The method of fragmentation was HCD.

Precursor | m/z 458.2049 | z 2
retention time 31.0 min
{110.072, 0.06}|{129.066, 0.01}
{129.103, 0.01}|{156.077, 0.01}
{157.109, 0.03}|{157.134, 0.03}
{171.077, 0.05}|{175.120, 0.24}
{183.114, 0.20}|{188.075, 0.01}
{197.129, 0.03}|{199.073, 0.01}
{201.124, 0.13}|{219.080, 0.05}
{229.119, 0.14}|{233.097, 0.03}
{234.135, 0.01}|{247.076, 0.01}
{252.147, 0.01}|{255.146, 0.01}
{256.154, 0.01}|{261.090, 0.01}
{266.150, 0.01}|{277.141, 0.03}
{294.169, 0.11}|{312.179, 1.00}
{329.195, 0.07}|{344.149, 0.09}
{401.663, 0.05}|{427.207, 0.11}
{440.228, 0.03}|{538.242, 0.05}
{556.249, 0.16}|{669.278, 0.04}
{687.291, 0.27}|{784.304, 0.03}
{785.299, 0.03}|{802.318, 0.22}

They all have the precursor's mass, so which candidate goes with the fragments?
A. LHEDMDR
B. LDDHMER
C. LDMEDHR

The peptide is LDMEDHR (C).

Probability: 99%
Fragment matches:
m/z 312.179: y2
m/z 687.291: y5
m/z 175.120: y1
m/z 802.318: y6
m/z 556.249: y4
m/z 229.119: b2
m/z 201.124: a2
m/z 427.207: y3
m/z 294.169: y2-H2O
m/z 344.149: y5(2+)
m/z 110.072: imm. H
m/z 401.663: y6(2+)
m/z 219.080: int. DM-CO
m/z 538.242: y4-H2O
m/z 669.278: y5-H2O
m/z 233.097: int. ME-CO
m/z 785.299: y6-NH3
m/z 157.109: y1-H2O
m/z 784.304: y6-H2O
m/z 247.076: int. DM
m/z 261.090: int. ME